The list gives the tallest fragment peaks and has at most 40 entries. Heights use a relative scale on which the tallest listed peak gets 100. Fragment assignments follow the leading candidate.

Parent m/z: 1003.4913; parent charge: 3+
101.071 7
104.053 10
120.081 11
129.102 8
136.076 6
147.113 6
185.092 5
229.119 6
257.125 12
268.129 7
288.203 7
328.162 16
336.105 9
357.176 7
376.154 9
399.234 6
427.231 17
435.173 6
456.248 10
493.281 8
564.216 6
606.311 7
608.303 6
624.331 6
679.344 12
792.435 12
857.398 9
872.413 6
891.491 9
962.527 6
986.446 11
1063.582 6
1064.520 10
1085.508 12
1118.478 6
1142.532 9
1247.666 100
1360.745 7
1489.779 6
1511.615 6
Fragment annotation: 147.11 -> y1, 493.28 -> y4, 608.30 -> y5, 679.34 -> y6, 792.44 -> y7, 891.49 -> y8, 962.53 -> y9, 1063.58 -> y10, 1247.67 -> y12, 624.33 -> y12 2+, 1360.75 -> y13, 1489.78 -> y14, 257.13 -> b3, 328.16 -> b4, 427.23 -> b5, 857.40 -> b9, 986.45 -> b10, 1085.51 -> b11, 1142.53 -> b12, 129.10 -> y1-H2O, 101.07 -> a2, 399.23 -> a5, 185.09 -> internal PS, 229.12 -> internal DI, 336.11 -> internal GMM[+15.9949], 357.18 -> internal PSTA, 376.15 -> internal M[+15.9949]VE, 435.17 -> internal VGMM[+15.9949], 456.25 -> internal PSTAV, 104.05 -> imm. M, 120.08 -> imm. F
Hits: {"AGQAVSDDIEVGMM[+15.9949]VEIPSTAVIADQFAK": 0.55, "AGQAVSDDIEVGM[+15.9949]MVEIPSTAVIADQFAK": 0.40}
The fragments leave the site open.
Taxon: Bacillus subtilis; Neutral mass: 3007.452 Da

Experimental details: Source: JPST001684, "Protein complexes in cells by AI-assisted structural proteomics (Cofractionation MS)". The material is from Bacillus subtilis subsp. subtilis str. 168. Protein digestion was performed with trypsin. The measurements were made on Q Exactive.